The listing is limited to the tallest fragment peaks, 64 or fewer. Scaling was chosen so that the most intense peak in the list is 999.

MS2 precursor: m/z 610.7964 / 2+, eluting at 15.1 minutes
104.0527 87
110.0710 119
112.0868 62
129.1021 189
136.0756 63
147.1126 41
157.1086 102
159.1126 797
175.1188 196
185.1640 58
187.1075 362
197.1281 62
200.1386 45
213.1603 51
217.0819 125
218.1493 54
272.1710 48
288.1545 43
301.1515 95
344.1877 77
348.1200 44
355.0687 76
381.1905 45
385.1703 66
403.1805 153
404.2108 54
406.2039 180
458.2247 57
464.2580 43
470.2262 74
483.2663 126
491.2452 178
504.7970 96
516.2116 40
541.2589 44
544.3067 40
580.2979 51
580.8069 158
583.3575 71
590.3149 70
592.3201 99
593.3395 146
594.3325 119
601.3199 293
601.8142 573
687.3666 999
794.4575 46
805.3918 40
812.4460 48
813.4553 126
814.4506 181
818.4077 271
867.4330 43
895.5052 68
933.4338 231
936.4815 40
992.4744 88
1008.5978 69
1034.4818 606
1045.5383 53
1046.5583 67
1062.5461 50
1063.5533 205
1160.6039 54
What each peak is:
147.1126  y(1)
218.1493  y(2)
404.2108  y(4)
491.2452  y(5)
590.3149  y(6)
687.3666  y(7)
344.1877  y(7)^2+
818.4077  y(8)
933.4338  y(9)
1034.4818  y(10)
187.1075  b(2)
288.1545  b(3)
403.1805  b(4)
129.1021  y(1)-H2O
200.1386  y(2)-H2O
385.1703  b(4)-H2O
516.2116  b(5)-H2O
159.1126  a(2)
197.1281  int PV
217.0819  int TD
348.1200  int TDM
470.2262  int PVSGE
541.2589  int PVSGEA
104.0527  M immonium
Best match: SVTDMPVSGEAK, 0.99
Chemical formula: C50H85N13O20S
Calculated mass: 1219.5755 Da
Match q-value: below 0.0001
Order not shown by the fragments: S1-V2, G9-E10

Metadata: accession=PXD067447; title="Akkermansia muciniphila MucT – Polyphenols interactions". Species: Akkermansia muciniphila ATCC BAA-835. Sample conditions: strain: MucT (ATCC BAA-835); material: cells; medium: basal medium; treatment: vehicle control; time: 12 h. Digested with trypsin. Instrument: Orbitrap Exploris 480, HCD.